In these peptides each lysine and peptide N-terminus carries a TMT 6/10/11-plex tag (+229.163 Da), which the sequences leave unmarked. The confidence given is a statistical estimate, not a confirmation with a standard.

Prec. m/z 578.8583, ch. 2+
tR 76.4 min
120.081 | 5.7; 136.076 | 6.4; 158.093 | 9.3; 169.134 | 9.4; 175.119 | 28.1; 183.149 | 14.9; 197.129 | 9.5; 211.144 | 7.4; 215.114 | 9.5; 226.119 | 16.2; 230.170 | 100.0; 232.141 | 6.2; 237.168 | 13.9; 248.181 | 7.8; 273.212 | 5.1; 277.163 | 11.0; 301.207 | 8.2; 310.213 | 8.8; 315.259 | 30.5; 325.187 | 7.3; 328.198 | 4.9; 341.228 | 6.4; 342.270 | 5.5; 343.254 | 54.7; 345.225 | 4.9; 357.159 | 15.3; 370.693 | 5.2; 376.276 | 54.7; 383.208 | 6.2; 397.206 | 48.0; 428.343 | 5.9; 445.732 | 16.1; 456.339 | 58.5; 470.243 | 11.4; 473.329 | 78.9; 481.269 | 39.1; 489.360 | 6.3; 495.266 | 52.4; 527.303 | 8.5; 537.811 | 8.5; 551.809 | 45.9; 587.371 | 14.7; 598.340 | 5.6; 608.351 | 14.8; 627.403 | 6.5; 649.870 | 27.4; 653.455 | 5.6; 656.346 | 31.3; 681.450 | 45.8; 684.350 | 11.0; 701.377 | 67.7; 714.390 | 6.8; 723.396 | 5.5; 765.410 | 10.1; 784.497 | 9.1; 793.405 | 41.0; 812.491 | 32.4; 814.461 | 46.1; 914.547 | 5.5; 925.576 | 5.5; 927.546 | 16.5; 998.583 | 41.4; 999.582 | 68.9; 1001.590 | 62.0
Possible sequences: {"ILPQMIGR": "99%"}
Mods: only the fixed ones
Calculated monoisotopic mass: 1155.7001 Da
Precursor error: +1.7 ppm
Matched intensity: 39%
Cleavages seen: 6 of 7
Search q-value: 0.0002
Order not fixed by the main ion series: P3-Q4
Peaks accounted for:
y(1)-NH3: 158.093
y(1): 175.119
y(2)-NH3: 215.114
intact tag: 230.170
y(2): 232.141
a(1): 315.259
y(3)-NH3: 328.198
b(1): 343.254
y(3): 345.225
internal PQM: 357.159
a(2): 428.343
b(2): 456.339
internal LPQM: 470.243
a(4): 653.455
b(4): 681.450
y(6)-NH3: 684.350
y(6): 701.377
a(5): 784.497
b(5): 812.491
y(7): 814.461
b(6): 925.576

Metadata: The biological source of the sample is Drosophila melanogaster. Conditions of this sample: run type: fraction series; strain: w1118; material: thorax (skeletal muscle), male; mixed conditions: age 1 week and 8 weeks; fraction: 14. Digestion enzyme: trypsin. Recorded with HCD fragmentation (instrument: Orbitrap Fusion).